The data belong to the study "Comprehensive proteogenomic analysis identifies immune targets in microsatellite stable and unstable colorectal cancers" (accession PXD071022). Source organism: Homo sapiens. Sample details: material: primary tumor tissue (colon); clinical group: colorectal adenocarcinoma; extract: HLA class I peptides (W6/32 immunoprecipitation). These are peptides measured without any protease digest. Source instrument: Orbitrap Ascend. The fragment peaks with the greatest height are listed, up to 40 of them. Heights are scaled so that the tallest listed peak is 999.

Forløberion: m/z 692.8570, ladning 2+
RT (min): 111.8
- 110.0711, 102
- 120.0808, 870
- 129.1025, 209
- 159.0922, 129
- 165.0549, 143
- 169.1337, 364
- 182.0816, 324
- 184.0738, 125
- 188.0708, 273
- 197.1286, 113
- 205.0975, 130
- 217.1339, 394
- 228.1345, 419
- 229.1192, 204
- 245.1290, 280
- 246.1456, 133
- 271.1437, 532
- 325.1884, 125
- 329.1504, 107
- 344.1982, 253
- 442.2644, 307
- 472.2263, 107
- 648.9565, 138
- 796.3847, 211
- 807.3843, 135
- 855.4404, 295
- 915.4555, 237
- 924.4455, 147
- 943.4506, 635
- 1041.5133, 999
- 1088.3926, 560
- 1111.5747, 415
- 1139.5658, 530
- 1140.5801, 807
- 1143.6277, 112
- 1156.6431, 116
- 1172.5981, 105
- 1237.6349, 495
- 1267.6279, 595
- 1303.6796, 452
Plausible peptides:
* FPVWFEHPVQV (99%)
Mods: none
Elemental formula: C70H93N15O15
Calculated mass: 1383.6976 Da
Share of listed intensity explained: 70%
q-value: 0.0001
Source protein: BTB/POZ domain-containing protein 6 (BTBD6, Q96KE9)
Location: 467-477
Observed mass: 1383.699 Da
Order not fixed by the main ion series: F5-H7, P8-V9
Peaks accounted for: 110.0711 is immonium H, 120.0808 is immonium F, 159.0922 is immonium W, 169.1337 is internal-PV-CO, 197.1286 is internal-PV, 217.1339 is a2, 228.1345 is y2-H2O, 229.1192 is y2-NH3, 245.1290 is b2, 246.1456 is y2, 325.1884 is internal-PVQ, 344.1982 is b3, 442.2644 is y4, 472.2263 is b7^2, 855.4404 is y7, 915.4555 is a7, 943.4506 is b7, 1041.5133 is y8, 1111.5747 is a9, 1139.5658 is b9, 1140.5801 is y9, 1237.6349 is y10, 1267.6279 is b10